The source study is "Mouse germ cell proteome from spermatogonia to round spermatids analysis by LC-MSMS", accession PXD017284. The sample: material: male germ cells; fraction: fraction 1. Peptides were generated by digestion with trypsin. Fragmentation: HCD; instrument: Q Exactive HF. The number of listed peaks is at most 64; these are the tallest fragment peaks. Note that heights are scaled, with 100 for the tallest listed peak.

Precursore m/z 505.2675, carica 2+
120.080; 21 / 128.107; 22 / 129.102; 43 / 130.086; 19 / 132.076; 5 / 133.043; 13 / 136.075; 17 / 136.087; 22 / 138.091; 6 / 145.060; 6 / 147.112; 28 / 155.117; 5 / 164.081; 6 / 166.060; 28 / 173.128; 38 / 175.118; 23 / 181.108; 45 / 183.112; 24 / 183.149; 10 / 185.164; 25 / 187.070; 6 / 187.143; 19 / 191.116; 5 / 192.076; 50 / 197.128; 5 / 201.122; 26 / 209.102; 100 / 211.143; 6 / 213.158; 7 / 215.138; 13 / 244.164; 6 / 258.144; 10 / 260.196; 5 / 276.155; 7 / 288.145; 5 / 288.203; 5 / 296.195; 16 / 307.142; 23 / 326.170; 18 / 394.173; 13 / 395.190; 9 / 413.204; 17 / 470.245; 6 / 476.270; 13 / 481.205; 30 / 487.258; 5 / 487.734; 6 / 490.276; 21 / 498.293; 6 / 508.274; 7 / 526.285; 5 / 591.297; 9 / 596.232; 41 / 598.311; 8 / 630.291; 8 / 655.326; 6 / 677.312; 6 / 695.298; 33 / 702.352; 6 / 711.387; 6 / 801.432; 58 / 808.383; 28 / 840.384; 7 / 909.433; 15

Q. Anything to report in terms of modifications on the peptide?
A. No, there is none to report.

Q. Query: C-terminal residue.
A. That is lysine (K).

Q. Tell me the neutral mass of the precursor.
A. The value is 1008.520 Da, the product of (m/z − 1.00728) and 2.

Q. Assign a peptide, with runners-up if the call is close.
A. AHPLDSLEK (near certain)

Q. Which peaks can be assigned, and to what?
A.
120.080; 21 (unassigned) / 128.107; 22 (unassigned) / 129.102; 43 (y1-H2O) / 130.086; 19 (y1-NH3) / 132.076; 5 (unassigned) / 133.043; 13 (unassigned) / 136.075; 17 (unassigned) / 136.087; 22 (unassigned) / 138.091; 6 (unassigned) / 145.060; 6 (unassigned) / 147.112; 28 (y1) / 155.117; 5 (unassigned) / 164.081; 6 (unassigned) / 166.060; 28 (unassigned) / 173.128; 38 (unassigned) / 175.118; 23 (unassigned) / 181.108; 45 (a2) / 183.112; 24 (unassigned) / 183.149; 10 (unassigned) / 185.164; 25 (unassigned) / 187.070; 6 (unassigned) / 187.143; 19 (unassigned) / 191.116; 5 (unassigned) / 192.076; 50 (unassigned) / 197.128; 5 (unassigned) / 201.122; 26 (unassigned) / 209.102; 100 (b2) / 211.143; 6 (unassigned) / 213.158; 7 (unassigned) / 215.138; 13 (unassigned) / 244.164; 6 (unassigned) / 258.144; 10 (y2-H2O) / 260.196; 5 (unassigned) / 276.155; 7 (y2) / 288.145; 5 (b3-H2O) / 288.203; 5 (unassigned) / 296.195; 16 (unassigned) / 307.142; 23 (unassigned) / 326.170; 18 (int. PLD) / 394.173; 13 (unassigned) / 395.190; 9 (unassigned) / 413.204; 17 (int. PLDS) / 470.245; 6 (unassigned) / 476.270; 13 (y4) / 481.205; 30 (unassigned) / 487.258; 5 (unassigned) / 487.734; 6 (unassigned) / 490.276; 21 (unassigned) / 498.293; 6 (unassigned) / 508.274; 7 (unassigned) / 526.285; 5 (int. PLDSL) / 591.297; 9 (y5) / 596.232; 41 (unassigned) / 598.311; 8 (unassigned) / 630.291; 8 (unassigned) / 655.326; 6 (int. PLDSLE) / 677.312; 6 (unassigned) / 695.298; 33 (unassigned) / 702.352; 6 (unassigned) / 711.387; 6 (unassigned) / 801.432; 58 (y7) / 808.383; 28 (unassigned) / 840.384; 7 (unassigned) / 909.433; 15 (unassigned)
Likely co-fragmented peptide: VTLVDSSC(cam)K, 2+, precursor 504.75. Ions: 201.122 is b2; 307.142 is y2; 394.173 is y3; 481.205 is y4; 596.232 is y5; 695.298 is y6; 808.383 is y7; 909.433 is y8